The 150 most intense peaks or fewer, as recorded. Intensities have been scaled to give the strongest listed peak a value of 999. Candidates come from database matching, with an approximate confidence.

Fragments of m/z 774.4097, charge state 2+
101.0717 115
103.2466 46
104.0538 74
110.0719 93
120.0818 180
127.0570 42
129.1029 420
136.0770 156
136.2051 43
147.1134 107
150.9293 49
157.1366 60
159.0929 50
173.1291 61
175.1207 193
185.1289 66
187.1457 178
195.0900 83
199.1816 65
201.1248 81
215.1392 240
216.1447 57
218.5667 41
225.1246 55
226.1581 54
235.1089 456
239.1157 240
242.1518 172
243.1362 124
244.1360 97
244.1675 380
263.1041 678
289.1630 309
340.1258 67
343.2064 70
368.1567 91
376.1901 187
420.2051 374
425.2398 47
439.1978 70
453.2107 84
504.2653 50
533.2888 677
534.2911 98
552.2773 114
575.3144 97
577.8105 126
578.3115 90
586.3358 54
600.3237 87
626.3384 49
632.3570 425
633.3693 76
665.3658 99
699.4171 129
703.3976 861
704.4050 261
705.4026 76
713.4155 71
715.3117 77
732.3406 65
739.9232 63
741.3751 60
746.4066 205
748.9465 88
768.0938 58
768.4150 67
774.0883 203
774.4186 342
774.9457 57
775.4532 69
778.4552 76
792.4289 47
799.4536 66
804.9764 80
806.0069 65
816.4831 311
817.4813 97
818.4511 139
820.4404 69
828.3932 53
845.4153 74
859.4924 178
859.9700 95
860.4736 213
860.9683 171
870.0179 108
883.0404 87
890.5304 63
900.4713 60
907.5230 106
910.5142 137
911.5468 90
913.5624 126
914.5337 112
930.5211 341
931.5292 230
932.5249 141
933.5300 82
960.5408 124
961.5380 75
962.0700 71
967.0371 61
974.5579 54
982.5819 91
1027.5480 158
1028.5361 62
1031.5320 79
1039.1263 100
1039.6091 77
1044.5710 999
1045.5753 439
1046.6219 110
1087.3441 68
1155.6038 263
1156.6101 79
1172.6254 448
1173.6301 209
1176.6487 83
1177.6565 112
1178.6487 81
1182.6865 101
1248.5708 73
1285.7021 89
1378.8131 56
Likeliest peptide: DFLQNNLAVLMGGR, probability 99%
Chemical formula: C67H110N20O20S
Intensity explained: 51%
Bond coverage: 11 of 13
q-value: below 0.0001
Source protein: ATP-dependent zinc metalloprotease FtsH (ftsH, A0A4V0YQY1)
Position in protein: 461-474
Residues whose order the peaks leave open: D1-F2
Fragment assignments:
1044.5710: y10
703.3976: y7
263.1041: b2
533.2888: y5
235.1089: a2
1172.6254: y11
1045.5753: y10 iso1
632.3570: y6
420.2051: y4
930.5211: y9
816.4831: y8
289.1630: y3
1155.6038: y11-NH3
704.4050: y7 iso1
931.5292: y9 iso1
1173.6301: y11 iso1
175.1207: y1
376.1901: b3
120.0818: immonium F
242.1518: int. LQ
1027.5480: y10-NH3
932.5249: y9 iso2
101.0717: immonium Q
534.2911: y5 iso1
817.4813: y8 iso1
1285.7021: y12
933.5300: y9 iso3
1156.6101: y11-NH3 iso1
715.3117: b6-NH3
705.4026: y7 iso2
845.4153: b7
104.0538: immonium M
799.4536: y8-NH3
185.1289: int. LA
732.3406: b6
828.3932: b7-NH3

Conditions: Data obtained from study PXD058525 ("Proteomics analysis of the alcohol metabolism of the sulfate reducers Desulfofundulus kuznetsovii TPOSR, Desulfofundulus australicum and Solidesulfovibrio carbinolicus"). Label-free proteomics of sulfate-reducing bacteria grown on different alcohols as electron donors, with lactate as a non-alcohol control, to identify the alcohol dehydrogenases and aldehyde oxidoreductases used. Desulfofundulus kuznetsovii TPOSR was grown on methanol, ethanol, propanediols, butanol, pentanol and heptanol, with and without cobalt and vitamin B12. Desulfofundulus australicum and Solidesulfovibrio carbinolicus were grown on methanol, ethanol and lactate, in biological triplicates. Sample conditions: material: cells; genotype: wild type; treatment: electron donor: methanol; dose: 20 mM; medium: sulfate basal medium with cobalt and vitamin B12; time: mid-exponential phase. The proteins were cleaved with trypsin. Spectra were acquired by HCD fragmentation; the instrument was Orbitrap Exploris 480.